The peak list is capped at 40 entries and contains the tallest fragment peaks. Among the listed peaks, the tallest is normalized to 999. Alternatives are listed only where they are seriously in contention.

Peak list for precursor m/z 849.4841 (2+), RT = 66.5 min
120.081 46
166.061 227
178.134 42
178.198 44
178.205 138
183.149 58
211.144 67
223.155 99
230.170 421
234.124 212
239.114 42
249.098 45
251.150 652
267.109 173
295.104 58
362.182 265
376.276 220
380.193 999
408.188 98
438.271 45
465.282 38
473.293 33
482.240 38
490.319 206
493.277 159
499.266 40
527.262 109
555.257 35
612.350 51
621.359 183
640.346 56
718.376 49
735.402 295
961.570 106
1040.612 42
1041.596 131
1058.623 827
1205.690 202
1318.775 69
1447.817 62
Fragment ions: 376.28 -> y1+, 490.32 -> y2+, 621.36 -> y3+, 735.40 -> y4+, 961.57 -> y6+, 1058.62 -> y7+, 1205.69 -> y8+, 1318.78 -> y9+, 1447.82 -> y10+, 251.15 -> b2+, 380.19 -> b3+, 493.28 -> b4+, 640.35 -> b5+, 473.29 -> y2-NH3+, 718.38 -> y4-NH3+, 1041.60 -> y7-NH3+, 362.18 -> b3-H2O+, 223.16 -> a2+, 465.28 -> a4+, 612.35 -> a5+, 183.15 -> internal-PL-CO, 211.14 -> internal-PL, 239.11 -> internal-HE-CO, 249.10 -> internal-HE-H2O, 267.11 -> internal-HE, 438.27 -> internal-PLLN, 527.26 -> internal-HELF, 120.08 -> immonium F, 230.17 -> whole tag
Peptide call: IHELFPLLNMNK[TMT6plex] - 99%
Modified residues: a TMT 6/10/11-plex tag on K12 | Molecular formula: C76[13C]4H129N18[15N]O19S | Monoisotopic mass: 1696.9537 Da | Bond coverage: 9 of 11 | Taxon: Mus musculus | Observed mass: 1696.954 Da | Stretches of unproven order: I1-H2

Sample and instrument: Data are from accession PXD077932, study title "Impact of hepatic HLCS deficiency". The sample comes from Mus musculus. Sample details: run type: fraction series; material: liver; genotype: Hlcs floxed; time: 24 h fasted; tmt mix: eGFP-injected control and iCre-injected Hlcs liver knockout; fraction: 12. Digestion of the proteins employed trypsin. Fragment spectra were generated by HCD and measured on Orbitrap Fusion Lumos.